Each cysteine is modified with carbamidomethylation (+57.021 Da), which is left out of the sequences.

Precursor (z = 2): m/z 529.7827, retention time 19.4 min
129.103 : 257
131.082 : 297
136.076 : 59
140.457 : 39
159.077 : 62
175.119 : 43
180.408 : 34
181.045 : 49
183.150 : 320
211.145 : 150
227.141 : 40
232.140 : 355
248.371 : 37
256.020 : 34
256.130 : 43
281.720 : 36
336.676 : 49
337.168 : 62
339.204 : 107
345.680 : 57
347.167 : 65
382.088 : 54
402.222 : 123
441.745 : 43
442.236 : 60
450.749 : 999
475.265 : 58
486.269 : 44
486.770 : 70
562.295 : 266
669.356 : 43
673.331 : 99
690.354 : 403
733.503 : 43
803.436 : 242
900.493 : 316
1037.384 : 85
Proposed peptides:
1. SAPLQSKDGR: 0.99
Mods: none
Formula: C43H75N15O16
Precursor error: -0.7 ppm
Explained intensity: 84%
Cleavages seen: 9 of 9
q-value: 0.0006
Protein match: Protein PRRC2C-like (LOC113493000, A0A7E5VE28)
Species: Trichoplusia ni
Neutral mass: 1057.551 Da
Cleavage: one end was not made by the enzyme
Order not shown by the fragments: none
Fragment ions:
450.749  y(8)++
690.354  y(6)
232.140  y(2)
183.150  PL-CO internal
900.493  y(8)
131.082  a(2)
562.295  y(5)
803.436  y(7)
211.145  PL internal
402.222  y(7)++
339.204  PLQ internal
673.331  y(6)-NH3
347.167  y(3)
337.168  y(6)-NH3++
159.077  b(2)
442.236  y(8)-NH3++
475.265  y(4)
345.680  y(6)++
336.676  y(6)-H2O++
486.269  y(9)++
175.119  y(1)
669.356  PLQSKD internal
441.745  y(8)-H2O++
256.130  b(3)

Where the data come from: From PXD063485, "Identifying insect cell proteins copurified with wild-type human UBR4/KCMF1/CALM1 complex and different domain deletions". Material from Trichoplusia ni was analysed. Sample details: strain: High Five cells; material: purified recombinant human UBR4/KCMF1/CALM1 complex with copurified insect proteins; extract: HisTrap affinity and size-exclusion purification. Protein cleavage by Asp-N. Spectra were recorded on Orbitrap Exploris 480 using HCD fragmentation.